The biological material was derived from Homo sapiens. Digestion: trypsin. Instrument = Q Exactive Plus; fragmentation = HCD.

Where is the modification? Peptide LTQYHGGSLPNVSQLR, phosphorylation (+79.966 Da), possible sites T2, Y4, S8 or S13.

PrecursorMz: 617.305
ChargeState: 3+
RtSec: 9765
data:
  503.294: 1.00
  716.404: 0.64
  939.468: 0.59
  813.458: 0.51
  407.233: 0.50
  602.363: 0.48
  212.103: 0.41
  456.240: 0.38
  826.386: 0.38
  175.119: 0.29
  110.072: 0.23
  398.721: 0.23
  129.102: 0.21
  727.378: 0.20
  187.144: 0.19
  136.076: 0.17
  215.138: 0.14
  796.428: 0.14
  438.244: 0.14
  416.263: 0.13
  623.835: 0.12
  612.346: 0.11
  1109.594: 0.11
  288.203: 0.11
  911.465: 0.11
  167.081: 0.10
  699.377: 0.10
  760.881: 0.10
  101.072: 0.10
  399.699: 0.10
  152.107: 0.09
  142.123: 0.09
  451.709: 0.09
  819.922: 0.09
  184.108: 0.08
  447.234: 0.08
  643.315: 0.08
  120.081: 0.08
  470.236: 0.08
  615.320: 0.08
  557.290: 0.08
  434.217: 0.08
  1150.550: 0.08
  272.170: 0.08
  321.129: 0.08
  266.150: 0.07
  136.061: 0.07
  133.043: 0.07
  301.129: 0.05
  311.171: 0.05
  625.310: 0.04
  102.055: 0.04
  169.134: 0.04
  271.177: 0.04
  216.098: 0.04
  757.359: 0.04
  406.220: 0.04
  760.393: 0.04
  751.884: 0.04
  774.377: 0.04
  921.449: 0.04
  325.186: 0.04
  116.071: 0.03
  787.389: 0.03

It is S8, and not Y4, that fits b5 at 643.315, b7 at 757.359 and y10 at 1150.550. It is S8, and not S13, that fits y4 at 503.294, y6 at 716.404 and y7 at 813.458. Evidence: b2 at 215.138, b5 at 643.315 and b7 at 757.359. Fits S8. Does not fit T2. The site turns out to be S8: LTQYHGGS(+79.97)LPNVSQLR.

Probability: 99%
Peak labels: 101.072 (Q immonium), 110.072 (H immonium), 136.076 (Y immonium), 175.119 (y1), 184.108 (int(PN-CO)), 187.144 (a2), 212.103 (int(PN)), 215.138 (b2), 216.098 (int(SQ)), 271.177 (y2-NH3), 288.203 (y2), 301.129 (int(YH)), 311.171 (int(PNV)), 325.186 (b3-H2O), 398.721 (y7-NH3++), 407.233 (y7++), 416.263 (y3), 470.236 (b9-H3PO4++), 503.294 (y4), 602.363 (y5), 623.835 (y12-H3PO4++), 625.310 (b5-H2O), 643.315 (b5), 699.377 (y6-NH3), 716.404 (y6), 757.359 (b7), 796.428 (y7-NH3), 813.458 (y7), 819.922 (y15-H3PO4++), 826.386 (b8-H3PO4), 939.468 (b9-H3PO4), 1109.594 (y11-H3PO4), 1150.550 (y10)